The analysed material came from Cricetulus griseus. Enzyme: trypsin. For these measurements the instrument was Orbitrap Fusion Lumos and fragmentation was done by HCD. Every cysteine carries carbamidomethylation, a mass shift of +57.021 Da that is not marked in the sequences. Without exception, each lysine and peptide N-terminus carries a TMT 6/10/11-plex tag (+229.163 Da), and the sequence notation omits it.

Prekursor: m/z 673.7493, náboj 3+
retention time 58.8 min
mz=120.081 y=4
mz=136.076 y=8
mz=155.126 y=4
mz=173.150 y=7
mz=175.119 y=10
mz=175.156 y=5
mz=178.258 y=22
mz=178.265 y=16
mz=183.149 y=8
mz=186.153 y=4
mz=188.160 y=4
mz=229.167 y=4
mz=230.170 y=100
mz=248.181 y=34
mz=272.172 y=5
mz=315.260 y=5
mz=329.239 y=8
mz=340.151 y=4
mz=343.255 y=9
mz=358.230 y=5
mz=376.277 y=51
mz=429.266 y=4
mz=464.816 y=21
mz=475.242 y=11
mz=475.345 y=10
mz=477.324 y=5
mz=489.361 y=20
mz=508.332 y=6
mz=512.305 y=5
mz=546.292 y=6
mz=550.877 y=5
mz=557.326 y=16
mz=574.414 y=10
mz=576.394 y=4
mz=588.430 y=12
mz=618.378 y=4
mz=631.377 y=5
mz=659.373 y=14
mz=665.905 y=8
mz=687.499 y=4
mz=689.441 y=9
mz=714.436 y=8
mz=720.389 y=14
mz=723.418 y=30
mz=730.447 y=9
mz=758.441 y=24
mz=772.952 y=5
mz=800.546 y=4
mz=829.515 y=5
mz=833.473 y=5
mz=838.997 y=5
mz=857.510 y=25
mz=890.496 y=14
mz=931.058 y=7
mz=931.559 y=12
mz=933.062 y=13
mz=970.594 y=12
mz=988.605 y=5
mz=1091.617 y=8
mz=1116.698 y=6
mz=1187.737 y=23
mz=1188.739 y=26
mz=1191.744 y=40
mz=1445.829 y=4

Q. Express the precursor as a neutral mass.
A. The m/z less the proton mass (1.00728), all multiplied by 3, is 2018.226 Da.

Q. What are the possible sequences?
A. ILKDSLSDDVVK
ID confidence: 99%

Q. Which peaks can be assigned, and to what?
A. 230.170 cleaved tag, 376.277 y1, 723.418 b9^2, 464.816 b4^2, 475.345 y2, 574.414 y3, 689.441 y4, 343.255 b1, 665.905 b8^2, 1091.617 y8, 508.332 b5^2, 838.997 y11^2, 315.260 a1, 772.952 b10^2, 1445.829 b9

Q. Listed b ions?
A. b1, b4, b5, b8, b9 and b10.